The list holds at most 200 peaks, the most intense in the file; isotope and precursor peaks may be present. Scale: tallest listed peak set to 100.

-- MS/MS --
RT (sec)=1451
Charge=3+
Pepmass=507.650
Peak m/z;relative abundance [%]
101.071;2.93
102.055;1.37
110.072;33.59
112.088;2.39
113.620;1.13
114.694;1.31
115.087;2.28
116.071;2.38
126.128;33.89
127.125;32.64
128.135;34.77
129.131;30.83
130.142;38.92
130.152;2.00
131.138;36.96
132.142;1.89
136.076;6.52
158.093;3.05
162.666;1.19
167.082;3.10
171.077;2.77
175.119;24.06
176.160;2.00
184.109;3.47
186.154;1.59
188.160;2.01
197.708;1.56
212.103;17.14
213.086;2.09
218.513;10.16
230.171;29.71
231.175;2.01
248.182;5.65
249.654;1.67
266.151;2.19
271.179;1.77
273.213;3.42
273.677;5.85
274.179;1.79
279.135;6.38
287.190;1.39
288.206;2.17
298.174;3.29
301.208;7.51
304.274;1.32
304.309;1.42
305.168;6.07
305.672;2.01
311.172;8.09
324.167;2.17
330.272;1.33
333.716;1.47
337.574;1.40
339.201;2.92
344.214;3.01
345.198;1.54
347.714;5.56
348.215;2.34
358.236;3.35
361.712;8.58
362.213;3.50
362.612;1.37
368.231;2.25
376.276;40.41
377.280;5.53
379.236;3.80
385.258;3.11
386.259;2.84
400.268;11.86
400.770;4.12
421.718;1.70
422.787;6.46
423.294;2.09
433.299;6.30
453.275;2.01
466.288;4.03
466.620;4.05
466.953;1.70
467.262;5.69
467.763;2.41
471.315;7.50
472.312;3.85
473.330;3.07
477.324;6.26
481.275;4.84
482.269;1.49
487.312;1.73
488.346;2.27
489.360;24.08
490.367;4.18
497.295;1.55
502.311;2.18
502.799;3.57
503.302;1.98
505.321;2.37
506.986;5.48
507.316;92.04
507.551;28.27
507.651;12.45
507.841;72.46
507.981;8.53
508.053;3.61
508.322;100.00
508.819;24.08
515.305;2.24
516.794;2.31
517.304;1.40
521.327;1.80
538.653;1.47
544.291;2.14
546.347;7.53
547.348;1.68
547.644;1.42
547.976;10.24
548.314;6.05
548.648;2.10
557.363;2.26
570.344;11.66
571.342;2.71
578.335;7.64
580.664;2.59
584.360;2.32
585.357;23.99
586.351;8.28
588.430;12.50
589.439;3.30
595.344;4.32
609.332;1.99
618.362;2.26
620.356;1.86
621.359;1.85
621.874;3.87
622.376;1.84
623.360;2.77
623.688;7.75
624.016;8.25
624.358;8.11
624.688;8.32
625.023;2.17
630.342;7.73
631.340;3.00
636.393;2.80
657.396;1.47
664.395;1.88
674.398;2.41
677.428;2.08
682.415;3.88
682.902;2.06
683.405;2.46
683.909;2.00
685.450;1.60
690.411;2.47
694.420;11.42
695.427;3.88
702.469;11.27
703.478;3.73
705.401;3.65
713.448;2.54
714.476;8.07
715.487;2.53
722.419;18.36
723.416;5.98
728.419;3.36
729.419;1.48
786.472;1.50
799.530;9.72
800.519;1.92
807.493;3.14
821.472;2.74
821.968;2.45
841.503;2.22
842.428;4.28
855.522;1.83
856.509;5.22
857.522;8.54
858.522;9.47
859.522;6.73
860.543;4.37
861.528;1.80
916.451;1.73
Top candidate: [TMT6plex]-QLNHPNVIK[TMT6plex] (very strong, 99%)
Calculated monoisotopic mass: 1519.9240 Da
Matched intensity: 40%
Bonds covered: 7 of 8
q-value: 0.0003
Observed mass: 1519.928 Da
Order not shown by the fragments: Q1-L2
Ions assigned:
  376.276 y1
  489.360 y2
  588.430 y3
  702.469 y4
  799.530 y5
  400.268 y5^2
  471.315 b2
  585.357 b3
  722.419 b4
  361.712 b4^2
  467.262 b6^2
  516.794 b7^2
  685.450 y4-NH3
  517.304 y7-NH3^2
  705.401 b4-NH3
  557.363 a3
  694.420 a4
  507.651 precursor^3
  311.172 internal PNV
  101.071 immonium Q
  110.072 immonium H
  230.171 tag ion
  126.128 reporter
  127.125 reporter
  128.135 reporter
  129.131 reporter
  130.142 reporter
  131.138 reporter
  132.142 reporter 13C
  231.175 tag ion 13C
  362.213 b4^2 13C
  377.280 y1 13C
  400.770 y5^2 13C
  467.763 b6^2 13C
  490.367 y2 13C
  507.981 precursor^3 13C
  589.439 y3 13C
  695.427 a4 13C
  703.478 y4 13C
  723.416 b4 13C

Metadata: Sample origin: Rattus norvegicus. Recorded for this sample: material: adenohypophysis; multiplexed conditions: negative control and GnRH (gonadorelin) treated. enzyme=trypsin. The measurements used Q Exactive HF as the mass spectrometer and HCD for fragmentation.